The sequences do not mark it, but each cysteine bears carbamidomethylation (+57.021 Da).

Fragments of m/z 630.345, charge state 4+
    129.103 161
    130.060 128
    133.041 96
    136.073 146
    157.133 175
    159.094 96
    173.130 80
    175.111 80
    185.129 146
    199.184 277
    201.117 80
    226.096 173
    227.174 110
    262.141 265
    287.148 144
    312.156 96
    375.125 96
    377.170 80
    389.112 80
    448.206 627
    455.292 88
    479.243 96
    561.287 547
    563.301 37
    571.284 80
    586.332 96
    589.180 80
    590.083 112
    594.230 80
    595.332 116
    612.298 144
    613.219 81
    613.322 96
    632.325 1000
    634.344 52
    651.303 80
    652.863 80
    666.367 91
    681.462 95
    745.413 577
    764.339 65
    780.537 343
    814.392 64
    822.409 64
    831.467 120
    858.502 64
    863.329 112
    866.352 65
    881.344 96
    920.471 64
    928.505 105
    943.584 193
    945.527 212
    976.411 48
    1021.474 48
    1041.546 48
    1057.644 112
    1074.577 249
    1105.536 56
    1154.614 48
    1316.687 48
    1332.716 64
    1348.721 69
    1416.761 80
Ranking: {"LLVNKLVYNNCLESILALADDK": "confident"}
Modifications: only the fixed ones
Calculated mass: 2517.3513 Da
Bond coverage: 15 of 21
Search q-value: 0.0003
Organism: Cucumis melo
Measured neutral mass: 2517.351 Da
Order not shown by the fragments: V3-L6, N10-C11, D21-K22
Peak labels:
    129.103 161 (y1-H2O)
    130.060 128 (unassigned)
    133.041 96 (unassigned)
    136.073 146 (imm(Y))
    157.133 175 (internal-LA-CO)
    159.094 96 (unassigned)
    173.130 80 (unassigned)
    175.111 80 (unassigned)
    185.129 146 (internal-LA)
    199.184 277 (a2)
    201.117 80 (unassigned)
    226.096 173 (unassigned)
    227.174 110 (b2)
    262.141 265 (y2)
    287.148 144 (unassigned)
    312.156 96 (unassigned)
    375.125 96 (unassigned)
    377.170 80 (y3)
    389.112 80 (unassigned)
    448.206 627 (y4)
    455.292 88 (unassigned)
    479.243 96 (unassigned)
    561.287 547 (y5)
    563.301 37 (unassigned)
    571.284 80 (unassigned)
    586.332 96 (unassigned)
    589.180 80 (unassigned)
    590.083 112 (unassigned)
    594.230 80 (unassigned)
    595.332 116 (unassigned)
    612.298 144 (unassigned)
    613.219 81 (unassigned)
    613.322 96 (unassigned)
    632.325 1000 (y6)
    634.344 52 (unassigned)
    651.303 80 (unassigned)
    652.863 80 (unassigned)
    666.367 91 (b11 2+)
    681.462 95 (b6)
    745.413 577 (y7)
    764.339 65 (unassigned)
    780.537 343 (b7)
    814.392 64 (unassigned)
    822.409 64 (unassigned)
    831.467 120 (unassigned)
    858.502 64 (y8)
    863.329 112 (unassigned)
    866.352 65 (unassigned)
    881.344 96 (unassigned)
    920.471 64 (unassigned)
    928.505 105 (y9-NH3)
    943.584 193 (b8)
    945.527 212 (y9)
    976.411 48 (unassigned)
    1021.474 48 (unassigned)
    1041.546 48 (unassigned)
    1057.644 112 (b9)
    1074.577 249 (y10)
    1105.536 56 (unassigned)
    1154.614 48 (unassigned)
    1316.687 48 (unassigned)
    1332.716 64 (unassigned)
    1348.721 69 (unassigned)
    1416.761 80 (unassigned)

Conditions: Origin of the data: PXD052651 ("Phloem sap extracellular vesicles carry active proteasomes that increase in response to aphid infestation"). The sample material stems from Cucumis melo var. momordica. The study characterises the proteome of extracellular vesicles isolated from melon phloem sap and asks how it changes in response to aphid infestation. Vesicle samples from aphid-infested and non-infested plants were analysed; each run holds two pooled samples, with two runs per condition. Experimental condition: material: phloem sap extracellular vesicles. The digest was prepared with trypsin. Instrument | TripleTOF 5600.